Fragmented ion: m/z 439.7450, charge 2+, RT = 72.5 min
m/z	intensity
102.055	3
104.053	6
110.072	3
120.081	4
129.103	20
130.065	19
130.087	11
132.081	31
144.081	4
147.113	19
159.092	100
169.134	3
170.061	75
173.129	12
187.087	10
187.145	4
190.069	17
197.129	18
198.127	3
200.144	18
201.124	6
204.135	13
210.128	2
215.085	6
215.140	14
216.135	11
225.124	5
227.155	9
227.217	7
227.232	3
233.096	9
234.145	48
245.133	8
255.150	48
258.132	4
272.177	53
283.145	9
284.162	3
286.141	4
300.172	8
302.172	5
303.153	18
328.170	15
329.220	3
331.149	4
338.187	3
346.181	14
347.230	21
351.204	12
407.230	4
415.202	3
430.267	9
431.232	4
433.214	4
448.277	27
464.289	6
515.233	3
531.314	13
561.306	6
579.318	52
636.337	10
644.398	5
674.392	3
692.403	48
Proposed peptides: {"WLMTLSK": 0.99}
Precursor mass error: +2.6 ppm | Explained intensity: 60%
Interpreted peaks: Imm-W = 159.09 | a2 = 272.18 | y5 = 579.32 | y2 = 234.15 | y6 = 692.40 | y4 = 448.28 | y3 = 347.23 | y1-H2O = 129.10 | y1 = 147.11 | TL-H2O internal = 197.13 | LMT-H2O internal = 328.17 | LMT internal = 346.18 | TL internal = 215.14 | LS-CO internal = 173.13 | y2-H2O = 216.14 | y1-NH3 = 130.09 | MT internal = 233.10 | y4-H2O = 430.27 | b2 = 300.17 | LM internal = 245.13 | Imm-M = 104.05 | MT-H2O internal = 215.09 | y5-H2O = 561.31 | LS internal = 201.12 | TLS internal = 302.17 | TL-CO internal = 187.15 | MTLS internal = 433.21 | p-NH3++ = 431.23 | TLS-H2O internal = 284.16 | y6-H2O = 674.39 | y3-H2O = 329.22

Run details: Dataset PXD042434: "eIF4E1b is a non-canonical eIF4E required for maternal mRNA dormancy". Source organism: Danio rerio. The peptides result from digestion with trypsin. Fragmented using HCD.